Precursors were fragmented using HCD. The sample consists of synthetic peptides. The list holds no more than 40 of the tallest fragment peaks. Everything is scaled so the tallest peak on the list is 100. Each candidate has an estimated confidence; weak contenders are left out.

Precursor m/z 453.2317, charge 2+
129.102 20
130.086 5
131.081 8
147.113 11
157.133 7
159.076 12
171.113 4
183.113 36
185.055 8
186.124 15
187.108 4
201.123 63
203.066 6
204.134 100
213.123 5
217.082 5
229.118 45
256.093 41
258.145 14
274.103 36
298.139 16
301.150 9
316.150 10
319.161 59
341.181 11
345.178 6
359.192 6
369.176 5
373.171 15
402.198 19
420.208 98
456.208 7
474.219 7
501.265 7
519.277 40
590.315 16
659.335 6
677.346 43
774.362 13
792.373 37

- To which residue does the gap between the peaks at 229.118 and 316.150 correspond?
  The spacing of 87.032 matches serine (S), whose residue mass is 87.032.

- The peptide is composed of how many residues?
  Residues: 9.

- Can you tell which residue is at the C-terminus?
  Lysine, written K.

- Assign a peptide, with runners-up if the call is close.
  {"IDSAVTDGK": "confident"}

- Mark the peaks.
  m/z 129.102: y1-H2O
m/z 130.086: y1-NH3
m/z 131.081: int. SA-CO
m/z 147.113: y1
m/z 159.076: int. SA
m/z 171.113: int. AV
m/z 185.055: int. DS-H2O
m/z 186.124: y2-H2O
m/z 187.108: y2-NH3
m/z 201.123: a2
m/z 203.066: int. DS
m/z 204.134: y2
m/z 217.082: int. TD
m/z 229.118: b2
m/z 256.093: int. DSA-H2O
m/z 258.145: int. SAV
m/z 274.103: int. DSA
m/z 298.139: b3-H2O
m/z 301.150: y3-H2O
m/z 316.150: b3
m/z 319.161: y3
m/z 359.192: int. SAVT
m/z 369.176: b4-H2O
m/z 373.171: int. DSAV
m/z 402.198: y4-H2O
m/z 420.208: y4
m/z 501.265: y5-H2O
m/z 519.277: y5
m/z 590.315: y6
m/z 659.335: y7-H2O
m/z 677.346: y7
m/z 774.362: y8-H2O
m/z 792.373: y8